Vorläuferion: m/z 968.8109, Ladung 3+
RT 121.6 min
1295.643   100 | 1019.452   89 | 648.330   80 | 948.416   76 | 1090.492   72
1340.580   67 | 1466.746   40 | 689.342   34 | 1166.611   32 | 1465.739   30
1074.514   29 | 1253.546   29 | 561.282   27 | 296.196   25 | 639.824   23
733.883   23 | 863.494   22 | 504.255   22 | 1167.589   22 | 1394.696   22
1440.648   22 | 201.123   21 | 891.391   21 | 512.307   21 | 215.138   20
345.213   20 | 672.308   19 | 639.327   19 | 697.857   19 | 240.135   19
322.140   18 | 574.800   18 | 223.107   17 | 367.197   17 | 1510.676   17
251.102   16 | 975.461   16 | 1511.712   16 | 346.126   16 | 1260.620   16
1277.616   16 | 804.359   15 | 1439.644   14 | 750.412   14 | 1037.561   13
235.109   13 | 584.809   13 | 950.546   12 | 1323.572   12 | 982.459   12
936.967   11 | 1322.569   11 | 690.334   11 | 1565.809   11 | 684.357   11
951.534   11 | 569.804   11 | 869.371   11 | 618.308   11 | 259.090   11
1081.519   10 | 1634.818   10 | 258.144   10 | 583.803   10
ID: LTVLGHELSSEEVAVSYAAGSDQGHGYK (0.99)
Calculated monoisotopic mass: 2903.3937 Da
Mass error: +5.9 ppm
Share of listed intensity explained: 81%
Source protein: Isoleucine--tRNA ligase, cytoplasmic (iars-1, Q21926)
Residues: 927-954
Taxon: Caenorhabditis elegans
Precursor neutral mass: 2903.411 Da
Order not fixed by the main ion series: L1-T2, V3-E7, G26-K28
Fragment annotation:
1295.643   100 b12 | 1019.452   89 y10 | 648.330   80 b12++ | 948.416   76 y9 | 1090.492   72 y11
1340.580   67 y13 | 1466.746   40 b14 M+1 | 689.342   34 y6 | 1166.611   32 b11 | 1465.739   30 b14
1074.514   29 ? | 1253.546   29 y12 | 561.282   27 y5 | 296.196   25 b3-H2O | 639.824   23 b12-H2O++ M+1
733.883   23 ? | 863.494   22 b8 | 504.255   22 y4 | 1167.589   22 ? | 1394.696   22 b13
1440.648   22 y14 M+1 | 201.123   21 internal TV | 891.391   21 y8 | 512.307   21 ? | 215.138   20 b2
345.213   20 ? | 672.308   19 y6-NH3 | 639.327   19 b12-H2O++ | 697.857   19 b13++ | 240.135   19 internal AVS-H2O
322.140   18 internal SYA | 574.800   18 b11-H2O++ | 223.107   17 internal SY-CO | 367.197   17 y3 | 1510.676   17 y15
251.102   16 internal SY | 975.461   16 ? | 1511.712   16 ? | 346.126   16 internal SEE | 1260.620   16 b25-H2O++
1277.616   16 b12-H2O | 804.359   15 y7 | 1439.644   14 y14 | 750.412   14 b7 | 1037.561   13 b10
235.109   13 internal YA | 584.809   13 ? | 950.546   12 ? | 1323.572   12 y13-NH3 | 982.459   12 ?
936.967   11 ? | 1322.569   11 y13-H2O | 690.334   11 ? | 1565.809   11 ? | 684.357   11 ?
951.534   11 ? | 569.804   11 ? | 869.371   11 ? | 618.308   11 ? | 259.090   11 internal EE
1081.519   10 ? | 1634.818   10 ? | 258.144   10 internal AVS | 583.803   10 b11++

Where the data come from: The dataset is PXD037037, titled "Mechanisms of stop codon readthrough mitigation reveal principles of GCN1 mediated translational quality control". Organisms in this study: Caenorhabditis elegans and Homo sapiens. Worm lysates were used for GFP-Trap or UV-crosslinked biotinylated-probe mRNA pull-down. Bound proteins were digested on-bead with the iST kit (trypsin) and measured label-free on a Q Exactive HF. Cleavage enzyme: trypsin. Which instrument and fragmentation? Q Exactive HF and HCD.